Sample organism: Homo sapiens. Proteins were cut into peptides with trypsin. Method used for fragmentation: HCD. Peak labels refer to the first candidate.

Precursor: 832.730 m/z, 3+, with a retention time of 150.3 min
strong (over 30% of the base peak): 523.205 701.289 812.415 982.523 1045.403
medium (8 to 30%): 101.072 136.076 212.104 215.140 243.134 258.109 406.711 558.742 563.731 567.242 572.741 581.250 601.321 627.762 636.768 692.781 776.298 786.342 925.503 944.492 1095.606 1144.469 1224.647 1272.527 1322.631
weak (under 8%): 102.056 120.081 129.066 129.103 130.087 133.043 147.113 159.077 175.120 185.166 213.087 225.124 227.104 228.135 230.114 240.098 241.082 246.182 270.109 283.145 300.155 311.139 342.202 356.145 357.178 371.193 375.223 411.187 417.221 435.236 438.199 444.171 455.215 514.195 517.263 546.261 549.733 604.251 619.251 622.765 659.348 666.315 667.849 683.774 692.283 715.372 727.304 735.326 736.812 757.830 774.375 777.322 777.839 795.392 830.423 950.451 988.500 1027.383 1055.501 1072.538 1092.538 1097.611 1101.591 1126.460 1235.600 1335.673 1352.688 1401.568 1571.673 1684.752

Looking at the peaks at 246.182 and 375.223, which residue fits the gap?
Spacing 129.041 -> glutamate (E), residue mass 129.043.

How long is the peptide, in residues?
Its length is 23 residues.

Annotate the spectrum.
147.113 -> y1 +K, 246.182 -> y2 +V, 375.223 -> y3 +E, 601.321 -> y5 +PE, 812.415 -> y7 +PN, 406.711 -> y7^2+, 925.503 -> y8 +L, 982.523 -> y9 +G, 1095.606 -> y10 +L, 1224.647 -> y11 +E, 159.077 -> b2 +TG, 604.251 -> b5 +C[Carbamidomethyl]ER, 776.298 -> b7 +GD, 1045.403 -> b10 +GPD, 523.205 -> b10^2+, 1144.469 -> b11 +V, 572.741 -> b11^2+, 1272.527 -> b12 +Q, 636.768 -> b12^2+, 1401.568 -> b13 +E, 701.289 -> b13^2+, 757.830 -> b14^2+ +L, 1571.673 -> b15 +G, 786.342 -> b15^2+, 1684.752 -> b16 +L, 129.103 -> y1-H2O, 130.087 -> y1-NH3, 795.392 -> y7-NH3, 1335.673 -> y12-NH3, 667.849 -> y12-H2O^2+, 1027.383 -> b10-H2O, 514.195 -> b10-H2O^2+, 1126.460 -> b11-H2O, 563.731 -> b11-H2O^2+, 627.762 -> b12-H2O^2+, 692.283 -> b13-H2O^2+, 692.781 -> b13-NH3^2+, 212.104 -> int. PN, 213.087 -> int. PD, 215.140 -> int. EL-CO, 225.124 -> int. EL-H2O, 227.104 -> int. PE, 228.135 -> int. VQ, 230.114 -> int. QE-CO, 240.098 -> int. QE-H2O, 243.134 -> int. EL, 258.109 -> int. QE, 270.109 -> int. DGP, 300.155 -> int. ELG, 356.145 -> int. PEE, 357.178 -> int. VQE, 371.193 -> int. QEL, 438.199 -> int. PNPE, 455.215 -> int. PEEV, 567.242 -> int. PNPEE, 666.315 -> int. PNPEEV, 101.072 -> immonium Q, 102.056 -> immonium E, 133.043 -> immonium C(cam)

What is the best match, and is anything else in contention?
TGC[Carbamidomethyl]ERGDGPDVQELGLPNPEEVK (firm, 99%)

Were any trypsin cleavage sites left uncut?
1 missed, following R5.